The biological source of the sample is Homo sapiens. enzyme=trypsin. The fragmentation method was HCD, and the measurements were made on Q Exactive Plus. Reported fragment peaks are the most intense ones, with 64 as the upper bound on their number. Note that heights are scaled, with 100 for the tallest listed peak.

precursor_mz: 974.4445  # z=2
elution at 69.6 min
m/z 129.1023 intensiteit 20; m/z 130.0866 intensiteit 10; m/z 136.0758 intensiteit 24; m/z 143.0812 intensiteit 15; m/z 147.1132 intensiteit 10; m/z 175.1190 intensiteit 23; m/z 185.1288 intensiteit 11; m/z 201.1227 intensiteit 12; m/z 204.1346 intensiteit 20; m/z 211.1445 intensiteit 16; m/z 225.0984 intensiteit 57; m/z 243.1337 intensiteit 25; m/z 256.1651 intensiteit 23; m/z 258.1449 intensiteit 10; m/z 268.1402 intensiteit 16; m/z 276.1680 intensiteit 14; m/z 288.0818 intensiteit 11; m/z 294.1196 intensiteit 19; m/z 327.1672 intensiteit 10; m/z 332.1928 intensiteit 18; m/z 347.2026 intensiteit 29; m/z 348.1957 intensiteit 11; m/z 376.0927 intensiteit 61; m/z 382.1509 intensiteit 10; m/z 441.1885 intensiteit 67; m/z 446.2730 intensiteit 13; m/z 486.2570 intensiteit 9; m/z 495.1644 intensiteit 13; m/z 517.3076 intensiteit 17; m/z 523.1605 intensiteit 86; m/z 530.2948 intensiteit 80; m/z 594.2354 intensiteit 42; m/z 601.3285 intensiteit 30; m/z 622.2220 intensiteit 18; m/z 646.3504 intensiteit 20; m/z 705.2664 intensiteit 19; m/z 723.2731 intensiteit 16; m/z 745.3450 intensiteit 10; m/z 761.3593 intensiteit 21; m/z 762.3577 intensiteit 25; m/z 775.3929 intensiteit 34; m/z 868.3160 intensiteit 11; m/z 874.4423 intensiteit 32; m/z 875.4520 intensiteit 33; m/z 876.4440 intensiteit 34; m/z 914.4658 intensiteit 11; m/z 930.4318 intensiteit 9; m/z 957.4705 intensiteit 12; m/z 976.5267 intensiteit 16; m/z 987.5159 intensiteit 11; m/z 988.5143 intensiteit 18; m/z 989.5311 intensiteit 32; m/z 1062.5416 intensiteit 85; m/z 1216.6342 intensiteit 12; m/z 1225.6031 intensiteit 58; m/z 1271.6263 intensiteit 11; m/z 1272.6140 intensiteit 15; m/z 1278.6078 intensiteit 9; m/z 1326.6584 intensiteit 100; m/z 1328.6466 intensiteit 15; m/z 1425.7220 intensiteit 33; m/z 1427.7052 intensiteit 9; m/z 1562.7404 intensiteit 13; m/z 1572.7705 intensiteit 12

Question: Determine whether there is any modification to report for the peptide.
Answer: Yes. To be listed: trioxidation on C3.

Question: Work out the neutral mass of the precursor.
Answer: (m/z − 1.00728) × 2 = 1946.874 Da.

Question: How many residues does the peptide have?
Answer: 17 amino acid residues.

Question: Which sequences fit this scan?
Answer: SHC[Trioxidation]FVTYSTVEEAVATR (90%)

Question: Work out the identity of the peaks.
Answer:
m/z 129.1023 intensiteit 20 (none); m/z 130.0866 intensiteit 10 (none); m/z 136.0758 intensiteit 24 (immonium Y); m/z 143.0812 intensiteit 15 (none); m/z 147.1132 intensiteit 10 (none); m/z 175.1190 intensiteit 23 (y1); m/z 185.1288 intensiteit 11 (none); m/z 201.1227 intensiteit 12 (internal VT); m/z 204.1346 intensiteit 20 (none); m/z 211.1445 intensiteit 16 (none); m/z 225.0984 intensiteit 57 (b2); m/z 243.1337 intensiteit 25 (none); m/z 256.1651 intensiteit 23 (none); m/z 258.1449 intensiteit 10 (none); m/z 268.1402 intensiteit 16 (none); m/z 276.1680 intensiteit 14 (y2); m/z 288.0818 intensiteit 11 (none); m/z 294.1196 intensiteit 19 (none); m/z 327.1672 intensiteit 10 (none); m/z 332.1928 intensiteit 18 (none); m/z 347.2026 intensiteit 29 (y3); m/z 348.1957 intensiteit 11 (none); m/z 376.0927 intensiteit 61 (b3); m/z 382.1509 intensiteit 10 (none); m/z 441.1885 intensiteit 67 (none); m/z 446.2730 intensiteit 13 (y4); m/z 486.2570 intensiteit 9 (none); m/z 495.1644 intensiteit 13 (a4); m/z 517.3076 intensiteit 17 (y5); m/z 523.1605 intensiteit 86 (b4); m/z 530.2948 intensiteit 80 (none); m/z 594.2354 intensiteit 42 (a5); m/z 601.3285 intensiteit 30 (none); m/z 622.2220 intensiteit 18 (b5); m/z 646.3504 intensiteit 20 (y6); m/z 705.2664 intensiteit 19 (b6-H2O); m/z 723.2731 intensiteit 16 (b6); m/z 745.3450 intensiteit 10 (none); m/z 761.3593 intensiteit 21 (none); m/z 762.3577 intensiteit 25 (none); m/z 775.3929 intensiteit 34 (y7); m/z 868.3160 intensiteit 11 (b7-H2O); m/z 874.4423 intensiteit 32 (none); m/z 875.4520 intensiteit 33 (none); m/z 876.4440 intensiteit 34 (none); m/z 914.4658 intensiteit 11 (none); m/z 930.4318 intensiteit 9 (none); m/z 957.4705 intensiteit 12 (none); m/z 976.5267 intensiteit 16 (none); m/z 987.5159 intensiteit 11 (none); m/z 988.5143 intensiteit 18 (none); m/z 989.5311 intensiteit 32 (none); m/z 1062.5416 intensiteit 85 (y10); m/z 1216.6342 intensiteit 12 (none); m/z 1225.6031 intensiteit 58 (y11); m/z 1271.6263 intensiteit 11 (none); m/z 1272.6140 intensiteit 15 (none); m/z 1278.6078 intensiteit 9 (none); m/z 1326.6584 intensiteit 100 (y12); m/z 1328.6466 intensiteit 15 (none); m/z 1425.7220 intensiteit 33 (y13); m/z 1427.7052 intensiteit 9 (none); m/z 1562.7404 intensiteit 13 (none); m/z 1572.7705 intensiteit 12 (y14)

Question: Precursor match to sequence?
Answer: Using the theoretical m/z of 974.4413, one obtains an error of +3.3 ppm.

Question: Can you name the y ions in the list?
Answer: y1, y2, y3, y4, y5, y6, y7, y10, y11, y12, y13 and y14.